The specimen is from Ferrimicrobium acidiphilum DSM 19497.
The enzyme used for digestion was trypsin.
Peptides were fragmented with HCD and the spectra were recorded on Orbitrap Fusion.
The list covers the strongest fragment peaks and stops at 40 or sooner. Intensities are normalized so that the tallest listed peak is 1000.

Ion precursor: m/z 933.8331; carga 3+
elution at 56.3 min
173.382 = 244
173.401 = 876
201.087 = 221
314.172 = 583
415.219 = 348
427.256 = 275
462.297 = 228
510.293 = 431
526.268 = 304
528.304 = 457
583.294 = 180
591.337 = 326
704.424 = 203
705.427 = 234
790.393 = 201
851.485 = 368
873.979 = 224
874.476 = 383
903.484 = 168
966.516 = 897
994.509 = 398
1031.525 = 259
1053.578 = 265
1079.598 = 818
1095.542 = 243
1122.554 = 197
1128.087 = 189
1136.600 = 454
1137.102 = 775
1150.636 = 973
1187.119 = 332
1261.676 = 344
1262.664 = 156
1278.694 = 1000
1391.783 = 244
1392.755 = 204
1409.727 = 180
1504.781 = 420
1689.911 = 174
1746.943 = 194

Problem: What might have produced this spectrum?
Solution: EALITPIWEGPSNIQALDFLETITK
Conf.: 0.99

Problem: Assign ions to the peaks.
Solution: 201.09 = b2 | 314.17 = b3 | 427.26 = b4 | 462.30 = y4 | 510.29 = b5-H2O | 526.27 = internal-PIWE | 528.30 = b5 | 591.34 = y5 | 704.42 = y6 | 851.49 = y7 | 873.98 = y16²⁺ | 874.48 = y16²⁺ 13C | 966.52 = y8 | 1031.53 = y18²⁺ | 1053.58 = b9 | 1079.60 = y9 | 1128.09 = y20-NH3²⁺ | 1136.60 = y20²⁺ | 1137.10 = y20²⁺ 13C | 1150.64 = y10 | 1187.12 = y21²⁺ | 1261.68 = y11-NH3 | 1278.69 = y11 | 1391.78 = y12 | 1504.78 = b14-NH3 | 1689.91 = y15 | 1746.94 = y16